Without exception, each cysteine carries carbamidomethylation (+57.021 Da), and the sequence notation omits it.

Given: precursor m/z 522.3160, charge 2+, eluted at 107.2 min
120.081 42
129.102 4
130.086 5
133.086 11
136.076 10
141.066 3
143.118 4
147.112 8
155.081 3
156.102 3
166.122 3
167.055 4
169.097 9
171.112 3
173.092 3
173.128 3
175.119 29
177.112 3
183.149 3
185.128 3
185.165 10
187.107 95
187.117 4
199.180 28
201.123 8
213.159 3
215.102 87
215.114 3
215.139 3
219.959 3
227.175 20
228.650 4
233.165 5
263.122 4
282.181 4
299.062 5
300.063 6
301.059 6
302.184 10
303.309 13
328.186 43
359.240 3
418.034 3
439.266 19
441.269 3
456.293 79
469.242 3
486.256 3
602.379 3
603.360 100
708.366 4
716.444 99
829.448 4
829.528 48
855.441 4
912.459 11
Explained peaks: F immonium (120.081); internal PA (169.097); y1 (175.119); internal AL (185.128); internal VI-CO (185.165); a2 (187.107); internal IL-CO (199.180); internal VI (213.159); b2 (215.102); internal IL (227.175); y4 2+ (228.650); internal PAL (282.181); y5 2+ (302.184); b3 (328.186); y3 (359.240); y4-NH3 (439.266); b4 (441.269); y4 (456.293); y5 (603.360); y6 (716.444); y7 (829.528)
Possible identities:
#1 DVILFPALR (99%)
Precursor error: -0.1 ppm
Share of listed intensity explained: 82%
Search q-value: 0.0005

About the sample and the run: The protein sample was treated with trypsin for digestion. Mass spectrometer used: Q Exactive HF.